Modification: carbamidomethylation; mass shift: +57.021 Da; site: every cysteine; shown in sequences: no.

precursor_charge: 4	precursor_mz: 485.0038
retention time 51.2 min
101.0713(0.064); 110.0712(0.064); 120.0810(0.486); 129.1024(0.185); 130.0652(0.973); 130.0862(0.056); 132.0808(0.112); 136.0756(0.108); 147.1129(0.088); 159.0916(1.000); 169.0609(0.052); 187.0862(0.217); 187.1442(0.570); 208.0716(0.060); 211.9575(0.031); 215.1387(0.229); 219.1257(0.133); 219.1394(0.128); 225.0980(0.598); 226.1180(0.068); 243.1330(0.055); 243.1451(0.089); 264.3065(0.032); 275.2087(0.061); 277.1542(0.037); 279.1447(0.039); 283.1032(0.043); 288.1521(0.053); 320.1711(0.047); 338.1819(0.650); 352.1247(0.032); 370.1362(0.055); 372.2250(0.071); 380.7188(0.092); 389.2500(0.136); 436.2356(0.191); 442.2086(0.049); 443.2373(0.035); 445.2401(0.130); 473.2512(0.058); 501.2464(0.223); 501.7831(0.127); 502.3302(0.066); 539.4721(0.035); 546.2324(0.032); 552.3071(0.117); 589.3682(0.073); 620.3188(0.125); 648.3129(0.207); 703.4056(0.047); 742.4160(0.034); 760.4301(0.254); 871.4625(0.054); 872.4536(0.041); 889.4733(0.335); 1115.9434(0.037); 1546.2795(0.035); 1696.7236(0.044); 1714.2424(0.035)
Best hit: SHLYFWTLEGNSLNKK - 0.99
Modified residues: none
Formula: C90H133N23O25
Theoretical neutral mass: 1935.9843 Da
Precursor error: +0.9 ppm
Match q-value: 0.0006
Protein match: Echinoderm microtubule-associated protein-like 1 (Eml1, Q05BC3)
Organism: Mus musculus
Neutral mass: 1935.986 Da
Stretches of unproven order: S1-H2
Identified fragments:
101.0713(0.064) (unknown); 110.0712(0.064) (immonium H); 120.0810(0.486) (immonium F); 129.1024(0.185) (y1-H2O); 130.0652(0.973) (unknown); 130.0862(0.056) (y1-NH3); 132.0808(0.112) (unknown); 136.0756(0.108) (immonium Y); 147.1129(0.088) (y1); 159.0916(1.000) (immonium W); 169.0609(0.052) (unknown); 187.0862(0.217) (unknown); 187.1442(0.570) (internal TL-CO); 208.0716(0.060) (unknown); 211.9575(0.031) (unknown); 215.1387(0.229) (internal TL); 219.1257(0.133) (unknown); 219.1394(0.128) (unknown); 225.0980(0.598) (b2); 226.1180(0.068) (unknown); 243.1330(0.055) (internal LE); 243.1451(0.089) (internal NK); 264.3065(0.032) (unknown); 275.2087(0.061) (y2); 277.1542(0.037) (internal LY); 279.1447(0.039) (unknown); 283.1032(0.043) (unknown); 288.1521(0.053) (unknown); 320.1711(0.047) (b3-H2O); 338.1819(0.650) (b3); 352.1247(0.032) (unknown); 370.1362(0.055) (unknown); 372.2250(0.071) (y3-NH3); 380.7188(0.092) (y7 2+); 389.2500(0.136) (y3); 436.2356(0.191) (y8-H2O 2+); 442.2086(0.049) (unknown); 443.2373(0.035) (unknown); 445.2401(0.130) (y8 2+); 473.2512(0.058) (a4); 501.2464(0.223) (b4); 501.7831(0.127) (y9 2+); 502.3302(0.066) (y4); 539.4721(0.035) (unknown); 546.2324(0.032) (unknown); 552.3071(0.117) (y10 2+); 589.3682(0.073) (y5); 620.3188(0.125) (a5); 648.3129(0.207) (b5); 703.4056(0.047) (y6); 742.4160(0.034) (y7-H2O); 760.4301(0.254) (y7); 871.4625(0.054) (y8-H2O); 872.4536(0.041) (y8-NH3); 889.4733(0.335) (y8); 1115.9434(0.037) (unknown); 1546.2795(0.035) (unknown); 1696.7236(0.044) (unknown); 1714.2424(0.035) (unknown)

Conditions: Biological source: Mus musculus. Proteins were digested with trypsin. Spectra were recorded on Q Exactive using HCD fragmentation.